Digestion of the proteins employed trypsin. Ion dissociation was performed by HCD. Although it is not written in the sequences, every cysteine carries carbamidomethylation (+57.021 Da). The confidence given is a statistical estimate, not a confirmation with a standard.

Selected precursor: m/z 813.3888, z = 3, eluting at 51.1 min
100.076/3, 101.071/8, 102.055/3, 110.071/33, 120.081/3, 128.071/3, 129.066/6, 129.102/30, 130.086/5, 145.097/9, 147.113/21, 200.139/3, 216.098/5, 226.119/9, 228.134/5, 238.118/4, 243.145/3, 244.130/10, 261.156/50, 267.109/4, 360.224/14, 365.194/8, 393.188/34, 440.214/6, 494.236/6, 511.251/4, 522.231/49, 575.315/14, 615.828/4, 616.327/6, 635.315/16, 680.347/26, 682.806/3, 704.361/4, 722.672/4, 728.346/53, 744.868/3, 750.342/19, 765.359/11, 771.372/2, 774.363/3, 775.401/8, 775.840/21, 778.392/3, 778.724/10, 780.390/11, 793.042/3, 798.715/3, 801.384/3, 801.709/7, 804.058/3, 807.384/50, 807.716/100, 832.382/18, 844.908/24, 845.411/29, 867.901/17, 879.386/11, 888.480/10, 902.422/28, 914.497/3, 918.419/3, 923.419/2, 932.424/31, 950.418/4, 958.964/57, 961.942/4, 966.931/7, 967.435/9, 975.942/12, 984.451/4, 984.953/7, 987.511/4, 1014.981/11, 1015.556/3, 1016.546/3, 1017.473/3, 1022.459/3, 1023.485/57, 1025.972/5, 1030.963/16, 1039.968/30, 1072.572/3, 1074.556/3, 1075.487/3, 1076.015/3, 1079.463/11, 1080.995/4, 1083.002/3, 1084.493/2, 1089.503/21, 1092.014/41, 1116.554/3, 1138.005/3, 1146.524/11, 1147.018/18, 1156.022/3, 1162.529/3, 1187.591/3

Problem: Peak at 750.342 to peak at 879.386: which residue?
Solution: The difference is 129.044, which corresponds to glutamate (E), residue mass 129.043.

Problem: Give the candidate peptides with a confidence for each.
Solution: (+42.01)-AQHELEEAEERADIAESQVNK (99%)

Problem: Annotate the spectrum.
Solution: [(807.716, "precursor-NH3³⁺"), (261.156, "y2"), (807.384, "precursor-H2O³⁺"), (110.071, "H immonium"), (932.424, "b16²⁺"), (1039.968, "b18²⁺"), (129.102, "y1-H2O"), (845.411, "y15²⁺ isotope"), (680.347, "y12²⁺"), (844.908, "y15²⁺"), (775.840, "b13²⁺"), (1089.503, "b19²⁺"), (147.113, "y1"), (750.342, "b6"), (1147.018, "b20²⁺ isotope"), (832.382, "b14²⁺"), (867.901, "b15²⁺"), (1030.963, "b18-H2O²⁺"), (360.224, "y3"), (575.315, "y5"), (975.942, "b17²⁺"), (780.390, "y14²⁺"), (1146.524, "b20²⁺"), (879.386, "b7"), (1079.463, "b9"), (888.480, "y8"), (244.130, "y2-NH3"), (967.435, "b17-H2O²⁺ isotope"), (101.071, "Q immonium"), (775.401, "y7"), (966.931, "b17-H2O²⁺"), (616.327, "y11²⁺ isotope"), (130.086, "y1-NH3"), (216.098, "SQ internal"), (228.134, "QV internal"), (704.361, "y6"), (615.828, "y11²⁺"), (267.109, "HE internal"), (950.418, "b8"), (1080.995, "b19-NH3²⁺"), (744.868, "y13²⁺"), (1138.005, "b20-NH3²⁺"), (682.806, "b11²⁺"), (200.139, "QV-CO internal"), (243.145, "y2-H2O"), (102.055, "E immonium"), (923.419, "b16-H2O²⁺")]

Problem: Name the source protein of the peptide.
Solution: Myosin-3 (MYH3, P11055), residues 1900 to 1920.

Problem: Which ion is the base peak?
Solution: m/z 807.716 corresponds to precursor-NH3³⁺, i.e. the whole peptide after loss of ammonia.

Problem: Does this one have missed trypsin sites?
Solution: The count is 1, after R11.